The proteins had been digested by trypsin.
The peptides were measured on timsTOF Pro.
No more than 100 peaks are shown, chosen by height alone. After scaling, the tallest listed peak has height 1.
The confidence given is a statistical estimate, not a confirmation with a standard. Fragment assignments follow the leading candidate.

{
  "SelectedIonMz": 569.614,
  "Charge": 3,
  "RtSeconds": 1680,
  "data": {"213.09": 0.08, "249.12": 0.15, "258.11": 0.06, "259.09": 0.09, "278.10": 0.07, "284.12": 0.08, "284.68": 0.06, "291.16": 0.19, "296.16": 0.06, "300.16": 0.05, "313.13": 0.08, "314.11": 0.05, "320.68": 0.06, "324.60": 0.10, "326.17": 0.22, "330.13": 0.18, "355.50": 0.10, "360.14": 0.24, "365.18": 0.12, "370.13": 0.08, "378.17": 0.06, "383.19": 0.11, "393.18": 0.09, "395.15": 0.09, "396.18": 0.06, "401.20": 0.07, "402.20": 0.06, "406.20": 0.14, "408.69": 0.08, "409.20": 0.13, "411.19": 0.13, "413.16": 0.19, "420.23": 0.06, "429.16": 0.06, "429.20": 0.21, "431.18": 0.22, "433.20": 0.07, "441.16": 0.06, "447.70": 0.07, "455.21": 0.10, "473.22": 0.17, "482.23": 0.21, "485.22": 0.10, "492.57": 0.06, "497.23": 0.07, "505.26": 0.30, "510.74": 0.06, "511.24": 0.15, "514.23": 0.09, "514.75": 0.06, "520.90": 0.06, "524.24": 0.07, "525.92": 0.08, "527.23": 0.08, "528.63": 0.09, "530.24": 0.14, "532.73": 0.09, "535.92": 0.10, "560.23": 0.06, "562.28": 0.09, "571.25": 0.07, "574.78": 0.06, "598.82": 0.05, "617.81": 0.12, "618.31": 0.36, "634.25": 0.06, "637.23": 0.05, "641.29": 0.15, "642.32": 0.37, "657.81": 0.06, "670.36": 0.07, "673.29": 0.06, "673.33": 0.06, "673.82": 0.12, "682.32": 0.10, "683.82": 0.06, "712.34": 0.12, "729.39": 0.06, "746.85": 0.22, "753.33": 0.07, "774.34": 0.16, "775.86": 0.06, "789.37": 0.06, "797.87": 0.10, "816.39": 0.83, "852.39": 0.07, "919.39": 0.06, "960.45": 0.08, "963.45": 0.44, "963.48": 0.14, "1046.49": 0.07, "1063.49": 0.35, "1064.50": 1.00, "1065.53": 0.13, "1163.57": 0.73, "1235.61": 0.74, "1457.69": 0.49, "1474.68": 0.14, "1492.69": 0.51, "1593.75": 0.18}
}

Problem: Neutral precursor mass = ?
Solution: 1705.820 Da, found by subtracting 1.00728 from the m/z and multiplying the difference by 3.

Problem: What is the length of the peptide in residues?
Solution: Residues: 16.

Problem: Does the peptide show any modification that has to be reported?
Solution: No, none to report.

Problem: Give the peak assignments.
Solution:
m/z 291.16: y3
m/z 406.20: y4
m/z 505.26: y5
m/z 642.32: y6
m/z 365.18: y7 2+
m/z 816.39: y8
m/z 408.69: y8 2+
m/z 963.45: y9
m/z 482.23: y9 2+
m/z 1064.50: y10
m/z 1163.57: y11
m/z 617.81: y12 2+
m/z 682.32: y13 2+
m/z 1492.69: y14
m/z 746.85: y14 2+
m/z 1593.75: y15
m/z 473.22: b4
m/z 1065.53: b10
m/z 712.34: y7-NH3
m/z 1046.49: y10-H2O
m/z 524.24: y10-NH3 2+
m/z 673.33: y13-H2O 2+
m/z 673.82: y13-NH3 2+
m/z 1474.68: y14-H2O
m/z 326.17: b3-H2O
m/z 455.21: b4-H2O
m/z 960.45: b9-H2O
m/z 259.09: int. EE
m/z 300.16: int. EAV
m/z 330.13: int. EEA
m/z 360.14: int. TEE
m/z 429.20: int. EEAV
m/z 431.18: int. TEEA

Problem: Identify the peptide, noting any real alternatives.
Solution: LTEEAVTFSSHVDGSK
Est. probability: 99%

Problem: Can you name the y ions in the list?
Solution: y3, y4, y5, y6, y7, y8, y9, y10, y11, y12, y13, y14 and y15.